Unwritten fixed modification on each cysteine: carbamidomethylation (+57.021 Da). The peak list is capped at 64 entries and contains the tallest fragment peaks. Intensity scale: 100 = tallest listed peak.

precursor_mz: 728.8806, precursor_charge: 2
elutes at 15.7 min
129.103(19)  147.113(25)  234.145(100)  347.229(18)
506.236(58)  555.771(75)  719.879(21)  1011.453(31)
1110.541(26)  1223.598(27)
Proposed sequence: RPAEHQYEVISK
Confidence in the match: 0.90
Precursor mass error: -0.3 ppm
Share of listed intensity explained: 93%
Bond coverage: 4 of 11
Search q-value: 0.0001
Source protein: Protein-export protein SecB (secB, A1B5S4)
Taxon: Paracoccus denitrificans
What each peak is: y1-H2O (129.103); y1 (147.113); y2 (234.145); y3 (347.229); b8^2 (506.236); b9^2 (555.771); precursor-H2O^2 (719.879); b8 (1011.453); b9 (1110.541)

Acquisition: Sample species: Paracoccus denitrificans PD1222. Experimental condition: strain: PD1222; material: cells; time: mid-exponential phase; extract: SDS lysate, tryptic peptides (SP3). Proteins were cut into peptides with trypsin. Instrument for these spectra: Q Exactive.